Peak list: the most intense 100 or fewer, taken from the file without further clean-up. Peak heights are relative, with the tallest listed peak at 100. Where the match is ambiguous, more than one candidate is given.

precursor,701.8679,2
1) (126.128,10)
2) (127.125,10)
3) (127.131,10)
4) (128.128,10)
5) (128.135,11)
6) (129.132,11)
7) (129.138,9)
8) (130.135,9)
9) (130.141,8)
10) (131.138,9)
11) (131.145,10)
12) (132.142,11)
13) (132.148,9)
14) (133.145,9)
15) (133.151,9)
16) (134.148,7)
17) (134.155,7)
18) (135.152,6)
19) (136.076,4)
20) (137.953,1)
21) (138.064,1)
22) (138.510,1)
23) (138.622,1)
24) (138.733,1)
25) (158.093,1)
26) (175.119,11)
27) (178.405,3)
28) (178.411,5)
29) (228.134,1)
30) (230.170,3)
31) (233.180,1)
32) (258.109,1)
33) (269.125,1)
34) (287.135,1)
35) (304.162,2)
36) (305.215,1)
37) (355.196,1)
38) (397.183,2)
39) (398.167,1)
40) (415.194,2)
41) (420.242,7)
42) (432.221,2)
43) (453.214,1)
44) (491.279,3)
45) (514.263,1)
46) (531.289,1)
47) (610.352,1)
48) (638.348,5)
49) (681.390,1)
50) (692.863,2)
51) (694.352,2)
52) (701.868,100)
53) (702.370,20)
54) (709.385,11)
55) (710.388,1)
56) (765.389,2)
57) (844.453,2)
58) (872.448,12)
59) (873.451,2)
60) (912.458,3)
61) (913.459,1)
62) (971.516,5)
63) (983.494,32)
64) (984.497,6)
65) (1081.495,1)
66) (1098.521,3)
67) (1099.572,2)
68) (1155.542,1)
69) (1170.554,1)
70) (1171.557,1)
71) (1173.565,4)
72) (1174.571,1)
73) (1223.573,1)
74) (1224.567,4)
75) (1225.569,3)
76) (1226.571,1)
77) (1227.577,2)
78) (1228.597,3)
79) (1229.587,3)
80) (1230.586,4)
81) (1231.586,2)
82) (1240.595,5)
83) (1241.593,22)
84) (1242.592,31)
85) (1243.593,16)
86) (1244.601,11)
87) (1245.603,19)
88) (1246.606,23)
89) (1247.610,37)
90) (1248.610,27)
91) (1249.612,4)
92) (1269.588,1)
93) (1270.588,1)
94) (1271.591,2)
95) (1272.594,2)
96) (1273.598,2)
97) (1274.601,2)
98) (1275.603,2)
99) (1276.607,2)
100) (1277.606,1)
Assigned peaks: 175.12 = y1+ +R, 304.16 = y2+ +E, 432.22 = y3+ +Q, 531.29 = y4+ +V, 694.35 = y5+ +Y, 765.39 = y6+ +A, 912.46 = y7+ +F, 983.49 = y8+ +A, 420.24 = b1+ +[TMTpro]-D, 491.28 = b2+ +A, 638.35 = b3+ +F, 709.39 = b4+ +A, 872.45 = b5+ +Y, 971.52 = b6+ +V, 1099.57 = b7+ +Q, 158.09 = y1-NH3+, 287.14 = y2-NH3+, 415.19 = y3-NH3+, 514.26 = y4-NH3+, 610.35 = a3+, 681.39 = a4+, 844.45 = a5+, 692.86 = precursor-H2O++, 701.87 = precursor++, 453.21 = internal-AFAY, 136.08 = immonium Y, 305.22 = tag ion, 126.13 = reporter ion, 127.13 = reporter ion, 127.13 = reporter ion, 128.13 = reporter ion, 128.14 = reporter ion, 129.13 = reporter ion, 129.14 = reporter ion, 130.14 = reporter ion, 130.14 = reporter ion, 131.14 = reporter ion, 131.15 = reporter ion, 132.14 = reporter ion, 132.15 = reporter ion, 133.15 = reporter ion, 133.15 = reporter ion, 134.15 = reporter ion, 134.16 = reporter ion, 135.15 = reporter ion, 702.37 = precursor++ 13C, 710.39 = b4+ 13C, 873.45 = b5+ 13C, 913.46 = y7+ 13C, 984.50 = y8+ 13C
Candidate: [TMTpro]-DAFAYVQER 0.99
Mods: a TMTpro tag on the N-terminus
Chemical formula: C57[13C]7H96N14[15N]2O19
Matched intensity: 61%
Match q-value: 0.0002
Protein match: Serine/threonine/tyrosine-interacting protein (STYX, Q8WUJ0)
Position in protein: 145-153

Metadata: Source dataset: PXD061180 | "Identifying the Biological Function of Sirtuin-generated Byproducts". Species sampled: Homo sapiens. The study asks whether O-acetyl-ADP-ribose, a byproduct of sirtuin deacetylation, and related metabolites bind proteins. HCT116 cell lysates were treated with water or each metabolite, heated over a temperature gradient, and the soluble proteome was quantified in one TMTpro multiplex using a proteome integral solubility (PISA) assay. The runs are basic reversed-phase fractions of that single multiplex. Conditions of this sample: strain: HCT116; material: cell lysate; extract: soluble fraction after 48-58 °C heat gradient; multiplexed treatments: water control, O-acetyl-ADP-ribose, ADP-ribose, nicotinamide, NAD, AMP (1 mM each). The protease here was trypsin. Note that the data were acquired on Orbitrap Fusion Lumos with HCD fragmentation.